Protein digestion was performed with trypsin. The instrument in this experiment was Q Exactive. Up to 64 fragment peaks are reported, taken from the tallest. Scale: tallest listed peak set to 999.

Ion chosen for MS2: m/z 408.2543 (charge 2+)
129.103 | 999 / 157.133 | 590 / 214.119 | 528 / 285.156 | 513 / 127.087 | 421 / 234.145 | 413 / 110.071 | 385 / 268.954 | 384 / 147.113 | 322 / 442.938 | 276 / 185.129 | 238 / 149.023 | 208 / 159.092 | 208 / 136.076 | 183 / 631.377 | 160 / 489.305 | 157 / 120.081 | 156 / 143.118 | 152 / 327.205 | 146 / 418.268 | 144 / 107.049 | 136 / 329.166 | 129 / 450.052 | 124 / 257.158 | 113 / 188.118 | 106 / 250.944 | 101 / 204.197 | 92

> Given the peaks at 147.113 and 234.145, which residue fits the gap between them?
Gap 87.032: serine (S), residue mass 87.032.

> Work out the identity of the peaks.
m/z 147.113: y1
m/z 234.145: y2
m/z 418.268: y4
m/z 489.305: y5
m/z 631.377: y7
m/z 185.129: b2
m/z 327.205: b4
m/z 129.103: y1-18
m/z 157.133: a2
m/z 214.119: int(AAA)
m/z 285.156: int(AAAA)

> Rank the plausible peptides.
* LAAAAAISK: 99%

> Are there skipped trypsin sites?
None present.